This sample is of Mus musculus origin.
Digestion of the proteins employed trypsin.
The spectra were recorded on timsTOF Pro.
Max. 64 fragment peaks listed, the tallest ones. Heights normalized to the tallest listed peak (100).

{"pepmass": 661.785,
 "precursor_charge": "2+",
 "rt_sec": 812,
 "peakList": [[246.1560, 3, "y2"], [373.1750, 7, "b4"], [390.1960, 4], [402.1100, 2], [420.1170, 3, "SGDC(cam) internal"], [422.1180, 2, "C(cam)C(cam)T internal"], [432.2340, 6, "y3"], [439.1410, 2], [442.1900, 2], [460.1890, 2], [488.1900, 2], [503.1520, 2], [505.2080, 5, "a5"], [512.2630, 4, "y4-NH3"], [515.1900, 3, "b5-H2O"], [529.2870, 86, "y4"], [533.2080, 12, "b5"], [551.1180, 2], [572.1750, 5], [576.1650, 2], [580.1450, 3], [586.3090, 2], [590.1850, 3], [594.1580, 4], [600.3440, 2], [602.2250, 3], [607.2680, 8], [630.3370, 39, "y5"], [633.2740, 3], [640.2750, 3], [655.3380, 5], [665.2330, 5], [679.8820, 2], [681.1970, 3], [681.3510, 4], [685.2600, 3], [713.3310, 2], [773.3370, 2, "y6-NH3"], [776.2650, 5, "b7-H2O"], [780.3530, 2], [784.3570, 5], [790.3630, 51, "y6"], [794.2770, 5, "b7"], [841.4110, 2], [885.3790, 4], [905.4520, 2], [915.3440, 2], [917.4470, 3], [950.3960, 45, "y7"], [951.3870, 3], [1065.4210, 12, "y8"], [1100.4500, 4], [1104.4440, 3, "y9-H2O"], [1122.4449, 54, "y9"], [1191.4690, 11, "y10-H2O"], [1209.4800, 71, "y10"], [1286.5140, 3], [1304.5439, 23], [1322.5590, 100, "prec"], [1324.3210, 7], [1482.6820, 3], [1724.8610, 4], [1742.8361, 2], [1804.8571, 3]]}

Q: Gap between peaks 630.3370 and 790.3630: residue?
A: The gap comes to 160.0260. The residue that fits is cysteine (C) with carbamidomethylation, residue mass 160.0306.

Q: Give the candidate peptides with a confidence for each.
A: LSGDC(cam)C(cam)TPWAR
Estimated probability: 0.99

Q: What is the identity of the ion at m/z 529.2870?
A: For m/z 529.2870, the assignment is y4: the last 4 residues (PWAR), charge 1+.

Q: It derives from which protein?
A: Leucine-rich repeat-containing protein 7 (Lrrc7, Q80TE7), residues 499 to 509.

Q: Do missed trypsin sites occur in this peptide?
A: No.

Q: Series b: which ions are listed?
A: b4, b5 and b7.